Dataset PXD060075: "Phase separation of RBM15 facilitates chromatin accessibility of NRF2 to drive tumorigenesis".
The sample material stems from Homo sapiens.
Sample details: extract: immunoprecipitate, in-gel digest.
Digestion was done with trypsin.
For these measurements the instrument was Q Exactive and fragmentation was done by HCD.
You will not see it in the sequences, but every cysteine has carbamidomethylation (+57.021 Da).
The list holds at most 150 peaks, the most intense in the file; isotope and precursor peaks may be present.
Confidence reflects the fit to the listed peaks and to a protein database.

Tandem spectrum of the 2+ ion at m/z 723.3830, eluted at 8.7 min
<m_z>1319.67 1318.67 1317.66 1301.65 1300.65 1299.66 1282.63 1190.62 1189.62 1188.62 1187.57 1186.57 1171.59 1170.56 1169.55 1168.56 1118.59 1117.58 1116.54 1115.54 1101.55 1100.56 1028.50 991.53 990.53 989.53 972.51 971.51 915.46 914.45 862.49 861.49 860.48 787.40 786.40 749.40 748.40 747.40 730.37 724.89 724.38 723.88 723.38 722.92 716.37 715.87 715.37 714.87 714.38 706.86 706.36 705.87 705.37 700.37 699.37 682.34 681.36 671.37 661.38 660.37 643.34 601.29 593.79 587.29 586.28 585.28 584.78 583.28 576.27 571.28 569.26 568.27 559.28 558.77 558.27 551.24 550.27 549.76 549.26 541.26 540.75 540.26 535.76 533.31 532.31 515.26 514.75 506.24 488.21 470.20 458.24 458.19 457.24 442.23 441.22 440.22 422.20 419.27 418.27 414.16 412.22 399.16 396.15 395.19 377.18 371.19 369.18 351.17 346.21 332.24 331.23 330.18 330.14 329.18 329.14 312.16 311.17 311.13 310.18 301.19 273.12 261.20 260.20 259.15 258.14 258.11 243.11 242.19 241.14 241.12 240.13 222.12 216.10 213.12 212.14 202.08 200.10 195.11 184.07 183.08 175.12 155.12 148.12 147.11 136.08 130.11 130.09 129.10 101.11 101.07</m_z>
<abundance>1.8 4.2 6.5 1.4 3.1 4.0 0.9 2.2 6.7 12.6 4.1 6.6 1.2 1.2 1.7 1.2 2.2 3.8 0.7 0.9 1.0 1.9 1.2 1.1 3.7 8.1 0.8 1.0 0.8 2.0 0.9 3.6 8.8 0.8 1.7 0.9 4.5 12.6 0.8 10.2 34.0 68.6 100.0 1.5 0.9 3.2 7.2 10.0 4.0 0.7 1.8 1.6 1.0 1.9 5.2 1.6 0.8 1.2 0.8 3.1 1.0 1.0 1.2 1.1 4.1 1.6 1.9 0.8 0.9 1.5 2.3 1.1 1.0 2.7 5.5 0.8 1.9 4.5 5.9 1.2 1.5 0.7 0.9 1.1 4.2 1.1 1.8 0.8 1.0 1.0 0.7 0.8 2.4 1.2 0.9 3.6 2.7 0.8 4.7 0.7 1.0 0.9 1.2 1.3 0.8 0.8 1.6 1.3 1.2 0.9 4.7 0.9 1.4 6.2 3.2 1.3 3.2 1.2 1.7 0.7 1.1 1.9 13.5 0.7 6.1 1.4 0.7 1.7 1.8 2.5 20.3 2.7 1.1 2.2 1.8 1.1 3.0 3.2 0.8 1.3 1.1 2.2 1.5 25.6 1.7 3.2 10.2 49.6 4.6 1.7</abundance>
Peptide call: KEAQELSQNSAIK
Confidence in the match: 0.99
Formula: C60H104N18O23
Calculated mass: 1444.7522 Da
Intensity explained: 91%
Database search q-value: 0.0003
Ion assignments:
147.11  y1
260.20  y2
331.23  y3
418.27  y4
532.31  y5
660.37  y6
747.40  y7
860.48  y8
989.53  y9
1117.58  y10
1188.62  y11
1317.66  y12
258.14  b2
329.18  b3
457.24  b4
586.28  b5
699.37  b6
786.40  b7
914.45  b8
1028.50  b9
514.75  b9++
1115.54  b10
558.27  b10++
1186.57  b11
593.79  b11++
1299.66  b12
129.10  y1-H2O
130.09  y1-NH3
242.19  y2-H2O
643.34  y6-NH3
730.37  y7-NH3
971.51  y9-H2O
1100.56  y10-NH3
1171.59  y11-NH3
240.13  b2-H2O
241.12  b2-NH3
311.17  b3-H2O
312.16  b3-NH3
568.27  b5-H2O
569.26  b5-NH3
681.36  b6-H2O
682.34  b6-NH3
506.24  b9-NH3++
549.26  b10-H2O++
1168.56  b11-H2O
1169.55  b11-NH3
584.78  b11-H2O++
1282.63  b12-NH3
101.11  a1
301.19  a3
671.37  a6
714.38  precursor-H2O++
714.87  precursor-NH3++
723.38  precursor++
184.07  int(NS-H2O)
200.10  int(AQ)
202.08  int(NS)
216.10  int(SQ)
243.11  int(QN)
258.11  int(QE)
273.12  int(NSA)
311.13  int(EAQ-H2O)
329.14  int(EAQ)
330.14  int(SQN)
371.19  int(QEL)
442.23  int(AQEL)
458.19  int(EAQE)
101.07  imm(Q)
130.11  y1-H2O isotope
148.12  y1 isotope
241.14  b2-H2O isotope
259.15  b2 isotope
261.20  y2 isotope
330.18  b3 isotope
332.24  y3 isotope
419.27  y4 isotope
458.24  b4 isotope
515.26  b9++ isotope
533.31  y5 isotope
549.76  b10-H2O++ isotope
550.27  b10-H2O++ 2nd isotope
558.77  b10++ isotope
559.28  b10++ 2nd isotope
587.29  b5 isotope
700.37  b6 isotope
715.37  precursor-NH3++ isotope
715.87  precursor-NH3++ 2nd isotope
716.37  precursor-NH3++ 3rd isotope
723.88  precursor++ isotope
724.38  precursor++ 2nd isotope
724.89  precursor++ 3rd isotope
748.40  y7 isotope
749.40  y7 2nd isotope
787.40  b7 isotope
861.49  y8 isotope
862.49  y8 2nd isotope
915.46  b8 isotope
972.51  y9-H2O isotope
990.53  y9 isotope
991.53  y9 2nd isotope
1101.55  y10-NH3 isotope
1116.54  b10 isotope
1118.59  y10 isotope
1170.56  b11-NH3 isotope
1187.57  b11 isotope
1189.62  y11 isotope
1190.62  y11 2nd isotope
1300.65  b12 isotope
1318.67  y12 isotope
1319.67  y12 2nd isotope